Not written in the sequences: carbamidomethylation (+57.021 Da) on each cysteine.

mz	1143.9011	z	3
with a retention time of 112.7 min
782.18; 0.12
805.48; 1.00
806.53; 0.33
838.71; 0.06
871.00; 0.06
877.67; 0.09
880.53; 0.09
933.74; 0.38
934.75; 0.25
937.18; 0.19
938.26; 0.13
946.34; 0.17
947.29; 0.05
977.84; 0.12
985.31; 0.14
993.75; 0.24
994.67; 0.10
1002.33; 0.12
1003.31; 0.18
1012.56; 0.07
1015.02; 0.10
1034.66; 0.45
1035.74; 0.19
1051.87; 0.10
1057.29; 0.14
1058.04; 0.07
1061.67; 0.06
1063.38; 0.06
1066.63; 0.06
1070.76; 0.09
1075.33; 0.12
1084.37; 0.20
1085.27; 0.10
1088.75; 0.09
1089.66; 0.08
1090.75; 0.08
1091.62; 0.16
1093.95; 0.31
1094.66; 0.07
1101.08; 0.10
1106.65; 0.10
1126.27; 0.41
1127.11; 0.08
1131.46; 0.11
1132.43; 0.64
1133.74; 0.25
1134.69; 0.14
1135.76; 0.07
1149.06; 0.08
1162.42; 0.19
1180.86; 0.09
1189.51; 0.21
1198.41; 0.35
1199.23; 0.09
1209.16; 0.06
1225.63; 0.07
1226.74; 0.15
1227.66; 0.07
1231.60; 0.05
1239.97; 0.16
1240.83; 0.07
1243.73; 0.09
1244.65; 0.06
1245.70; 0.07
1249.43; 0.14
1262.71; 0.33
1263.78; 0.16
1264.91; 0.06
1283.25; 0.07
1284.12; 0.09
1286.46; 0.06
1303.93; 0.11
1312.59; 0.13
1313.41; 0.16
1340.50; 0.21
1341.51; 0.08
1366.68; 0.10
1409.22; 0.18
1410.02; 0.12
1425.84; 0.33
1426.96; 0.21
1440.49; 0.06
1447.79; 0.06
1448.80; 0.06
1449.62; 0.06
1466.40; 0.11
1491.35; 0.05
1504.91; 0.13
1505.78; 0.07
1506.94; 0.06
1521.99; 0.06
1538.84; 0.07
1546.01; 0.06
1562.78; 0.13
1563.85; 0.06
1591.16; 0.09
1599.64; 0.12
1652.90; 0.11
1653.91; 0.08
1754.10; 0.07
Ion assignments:
  805.48 y7
  933.74 y8 +K
  1034.66 y9 +T
  1133.74 y10 +V
  1262.71 y11 +E
  1425.84 y12 +Y
  1538.84 y13 +L
  1093.95 y19++
  1409.22 y24++
  1466.40 y25++ +N
  1106.65 b9
  1243.73 b10 +H
  1447.79 b12 +GF
  1562.78 b13 +D
  782.18 b13++
  838.71 b14++ +L
  1003.31 b17++ +TN(+0.98)L
  1149.06 b19++ +YE
  1198.41 b20++ +V
  1249.43 b21++ +T
  1313.41 b22++ +K
  1245.70 y11-NH3
  1225.63 b10-H2O
  806.53 y7 isotope
  1035.74 y9 isotope
  1134.69 y10 isotope
  1244.65 b10 isotope
  1263.78 y11 isotope
  1426.96 y12 isotope
  1448.80 b12 isotope
  1563.85 b13 isotope
Assignment: EIQQNHNLEHGFDLTN(+0.98)LYEVTKPYIAEGR (70%); alternatively EIQQNHNLEHGFDLTNLYEVTKPYIAEGR with an M+1 precursor (5%); alternatively EIQQNHN(+0.98)LEHGFDLTNLYEVTKPYIAEGR (5%)
From protein: Glutamate synthase, large subunit (gltB, A0A0H3KEH4)
Organism: Staphylococcus aureus

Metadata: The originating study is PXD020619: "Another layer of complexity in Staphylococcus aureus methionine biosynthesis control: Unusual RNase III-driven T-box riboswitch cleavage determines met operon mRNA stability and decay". The biological source of the sample is Staphylococcus aureus subsp. aureus str. Newman. Recorded for this sample: strain: Newman; material: cells; medium: chemically defined medium without methionine; treatment: methionine addition after methionine deprivation; dose: 10 mM methionine; time: 240 min after methionine addition; method: Orbitrap Elite, label-free. The protease used was trypsin. The technique used to fragment the peptides was CID. Fragment tolerance: 0.5 m/z.